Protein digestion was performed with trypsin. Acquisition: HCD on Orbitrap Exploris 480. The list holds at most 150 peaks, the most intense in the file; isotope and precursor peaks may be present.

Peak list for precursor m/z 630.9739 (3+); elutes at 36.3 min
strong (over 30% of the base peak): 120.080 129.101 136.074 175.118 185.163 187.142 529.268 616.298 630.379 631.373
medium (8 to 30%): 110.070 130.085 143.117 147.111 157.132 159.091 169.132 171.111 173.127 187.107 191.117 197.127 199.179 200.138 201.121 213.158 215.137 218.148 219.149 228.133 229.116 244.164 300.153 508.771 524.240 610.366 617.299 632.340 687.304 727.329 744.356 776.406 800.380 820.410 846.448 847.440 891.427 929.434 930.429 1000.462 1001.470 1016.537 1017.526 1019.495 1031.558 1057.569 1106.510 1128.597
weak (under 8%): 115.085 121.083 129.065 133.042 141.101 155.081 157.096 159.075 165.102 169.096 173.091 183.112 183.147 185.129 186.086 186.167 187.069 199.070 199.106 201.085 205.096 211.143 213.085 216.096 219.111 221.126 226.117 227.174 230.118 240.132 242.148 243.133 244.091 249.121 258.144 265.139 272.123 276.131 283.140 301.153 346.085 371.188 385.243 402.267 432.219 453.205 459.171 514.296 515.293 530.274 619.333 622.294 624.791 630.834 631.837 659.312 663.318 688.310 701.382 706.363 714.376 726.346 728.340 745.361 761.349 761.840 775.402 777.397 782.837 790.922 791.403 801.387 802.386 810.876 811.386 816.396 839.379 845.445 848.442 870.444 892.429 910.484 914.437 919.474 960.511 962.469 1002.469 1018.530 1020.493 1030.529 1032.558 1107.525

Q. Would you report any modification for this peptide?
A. No, nothing to report.

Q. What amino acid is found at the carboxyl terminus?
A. That is arginine (R).

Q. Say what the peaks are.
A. 110.070 -> imm. H, 120.080 -> imm. F, 121.083 -> imm. F iso1, 136.074 -> imm. Y, 173.127 -> a2, 175.118 -> y1, 183.112 -> b2-H2O, 201.121 -> b2, 240.132 -> internal-PAA, 265.139 -> y5++, 432.219 -> y4, 453.205 -> b4, 524.240 -> b5, 529.268 -> y5, 530.274 -> y5 iso1, 616.298 -> y6, 617.299 -> y6 iso1, 659.312 -> a6, 687.304 -> b6, 688.310 -> b6 iso1, 726.346 -> y7-H2O, 727.329 -> y7-NH3, 744.356 -> y7, 745.361 -> y7 iso1, 800.380 -> b7, 801.387 -> b7 iso1, 802.386 -> b7 iso2, 891.427 -> y8, 892.429 -> y8 iso1, 929.434 -> b8, 930.429 -> b8 iso1, 962.469 -> y9, 1000.462 -> b9, 1001.470 -> b9 iso1, 1002.469 -> b9 iso2

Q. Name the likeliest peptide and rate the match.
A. SLHDAYLEAFQSPAADR - 0.99